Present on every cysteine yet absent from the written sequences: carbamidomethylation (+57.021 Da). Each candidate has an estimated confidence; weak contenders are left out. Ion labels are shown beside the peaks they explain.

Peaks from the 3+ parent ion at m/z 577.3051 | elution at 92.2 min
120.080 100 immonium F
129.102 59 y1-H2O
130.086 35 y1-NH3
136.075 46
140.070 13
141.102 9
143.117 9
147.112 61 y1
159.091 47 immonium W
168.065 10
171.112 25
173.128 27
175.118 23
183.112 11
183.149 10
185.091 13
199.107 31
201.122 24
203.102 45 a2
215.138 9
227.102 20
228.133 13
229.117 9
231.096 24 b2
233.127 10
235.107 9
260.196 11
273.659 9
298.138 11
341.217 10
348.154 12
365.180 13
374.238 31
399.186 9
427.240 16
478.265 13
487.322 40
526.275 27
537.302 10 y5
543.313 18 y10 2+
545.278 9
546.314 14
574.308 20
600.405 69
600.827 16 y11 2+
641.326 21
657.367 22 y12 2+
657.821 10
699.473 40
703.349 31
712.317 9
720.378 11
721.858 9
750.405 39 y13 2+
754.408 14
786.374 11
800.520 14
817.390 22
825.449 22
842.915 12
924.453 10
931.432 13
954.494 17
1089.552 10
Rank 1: TEWLDGRHVVFGSVK (confidence 0.90)
Modifications: none
Monoisotopic mass: 1728.8948 Da
Share of listed intensity explained: 34%
Protein match: Peptidyl-prolyl cis-trans isomerase (PPIF, A0A671XFE4)
Location: 147-161
Precursor neutral mass: 1728.893 Da
Probably mixed in: GRVNFENNTVILGGLK, 3+, precursor 577.66. Ions: y2 260.196, y4 374.238, b4 427.240, y5 487.322, b5 574.308, y6 600.405, y7 699.473, b6 703.349, y8 800.520, b7 817.390, b8 931.432

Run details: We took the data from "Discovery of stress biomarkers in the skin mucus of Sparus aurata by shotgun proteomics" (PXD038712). The biological material was derived from Sparus aurata. The sample: material: skin mucus; treatment: hypoxia. The protease here was trypsin. The measurements were made on Q Exactive.